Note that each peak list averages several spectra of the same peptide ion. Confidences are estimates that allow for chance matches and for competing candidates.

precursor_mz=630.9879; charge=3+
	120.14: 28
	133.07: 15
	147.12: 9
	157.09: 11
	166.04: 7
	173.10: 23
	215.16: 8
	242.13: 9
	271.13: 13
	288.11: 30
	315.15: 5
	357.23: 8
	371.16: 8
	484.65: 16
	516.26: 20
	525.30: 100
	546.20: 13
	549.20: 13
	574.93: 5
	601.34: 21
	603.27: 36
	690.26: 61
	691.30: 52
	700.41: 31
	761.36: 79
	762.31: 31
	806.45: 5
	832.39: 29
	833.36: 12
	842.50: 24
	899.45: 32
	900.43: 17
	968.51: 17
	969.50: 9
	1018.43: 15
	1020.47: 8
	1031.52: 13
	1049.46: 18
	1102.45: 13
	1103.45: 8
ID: RPVLYVGGGC[Carbamidomethyl]AASGEELR 99%
Formula: C80H131N25O26S | Calculated monoisotopic mass: 1889.9418 Da | Intensity explained: 68% | Protein: Acetolactate synthase 1, chloroplastic (ALS1, Q41768) | Residues: 269-286 | Residues the ladder does not order: R1-Y5, V6-G8, L17-R18
Annotated peaks: 525.30 -> y10++ | 761.36 -> y7+ | 690.26 -> y6+ | 603.27 -> y5+ | 899.45 -> b9+ | 762.31 -> y7+ iso1 | 700.41 -> a6+ | 288.11 -> y2+ | 832.39 -> y8+ | 842.50 -> b8+ | 601.34 -> b12++ or a5+ | 516.26 -> y10-H2O++ | 1049.46 -> y10+ | 900.43 -> b9+ iso1 | 1031.52 -> a10+ or y10-H2O+ | 271.13 -> y2-NH3+ | 546.20 -> y4+ | 833.36 -> y8+ iso1 | 157.09 -> y1-H2O+ | 315.15 -> b5++

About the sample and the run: Sample organism: Zea mays. Precursor fragmentation: HCD. Fragment masses are of low resolution, good to about 0.5 m/z.